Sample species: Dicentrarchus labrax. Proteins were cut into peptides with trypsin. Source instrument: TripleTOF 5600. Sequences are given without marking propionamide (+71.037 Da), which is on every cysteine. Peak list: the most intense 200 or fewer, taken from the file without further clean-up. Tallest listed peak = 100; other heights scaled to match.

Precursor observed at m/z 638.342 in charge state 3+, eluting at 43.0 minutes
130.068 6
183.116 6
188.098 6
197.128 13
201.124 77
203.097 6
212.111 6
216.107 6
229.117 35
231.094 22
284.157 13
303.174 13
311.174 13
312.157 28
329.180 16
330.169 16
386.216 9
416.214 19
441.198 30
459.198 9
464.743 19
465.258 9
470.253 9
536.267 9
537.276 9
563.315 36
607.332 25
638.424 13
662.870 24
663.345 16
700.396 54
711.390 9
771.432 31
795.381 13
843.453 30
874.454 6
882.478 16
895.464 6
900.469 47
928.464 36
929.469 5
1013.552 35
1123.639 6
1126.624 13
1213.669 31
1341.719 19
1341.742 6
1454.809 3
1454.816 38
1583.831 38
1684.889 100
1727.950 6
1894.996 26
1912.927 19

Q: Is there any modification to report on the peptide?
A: No, there is none to report.

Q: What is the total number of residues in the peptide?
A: The peptide has 16 residues.

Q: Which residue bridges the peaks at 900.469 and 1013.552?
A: The gap is 113.083, which matches leucine or isoleucine (L/I), residue mass 113.084.

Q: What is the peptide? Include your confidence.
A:
1) DLTELQSLIEAHFIQR (confidence 99%)

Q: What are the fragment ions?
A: a2 201.124; b2 229.117; y2 303.174; b3-H2O 312.157; int LQS 329.180; b3 330.169; y6(2+) 386.216; b4-H2O 441.198; y10(2+) 607.332; y5 700.396; y6 771.432; b8 900.469; b9 1013.552; y9 1126.624; y10 1213.669; y11 1341.719; y12 1454.809; y13 1583.831; y14 1684.889

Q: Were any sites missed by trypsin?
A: None.

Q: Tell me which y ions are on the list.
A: y2, y5, y6, y9, y10, y11, y12, y13 and y14.